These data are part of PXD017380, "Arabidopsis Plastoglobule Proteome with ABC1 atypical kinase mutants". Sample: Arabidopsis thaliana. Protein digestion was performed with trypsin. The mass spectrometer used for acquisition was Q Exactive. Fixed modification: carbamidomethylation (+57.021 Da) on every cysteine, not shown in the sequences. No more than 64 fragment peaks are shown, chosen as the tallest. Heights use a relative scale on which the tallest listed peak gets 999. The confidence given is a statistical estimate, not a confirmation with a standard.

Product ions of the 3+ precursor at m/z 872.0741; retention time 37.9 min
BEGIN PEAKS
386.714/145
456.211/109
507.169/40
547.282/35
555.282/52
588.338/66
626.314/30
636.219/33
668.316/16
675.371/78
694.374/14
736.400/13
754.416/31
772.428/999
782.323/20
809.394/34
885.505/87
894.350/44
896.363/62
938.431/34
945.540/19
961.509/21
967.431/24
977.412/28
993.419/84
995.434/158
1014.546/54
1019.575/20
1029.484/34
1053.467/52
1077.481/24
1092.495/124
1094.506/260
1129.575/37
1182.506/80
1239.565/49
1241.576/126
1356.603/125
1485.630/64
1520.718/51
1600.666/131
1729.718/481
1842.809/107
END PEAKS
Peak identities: 588.338 y6, 675.371 y7, 772.428 y8, 386.714 y8^2+, 885.505 y9, 1014.546 y10, 1129.575 y11, 1520.718 y14, 782.323 b7, 896.363 b8, 995.434 b9, 1094.506 b10, 1241.576 b11, 1356.603 b12, 1485.630 b13, 1600.666 b14, 1729.718 b15, 1842.809 b16, 754.416 y8-H2O, 977.412 b9-H2O, 1077.481 b10-NH3, 456.211 PSGVD internal, 555.282 PSGVDV internal, 694.374 PHNVVF internal
Peptide: (+27.99)-NNAGYPHNVVFDEDEIPSGVDVAK (confidence 0.80); or anything else (confidence 0.20)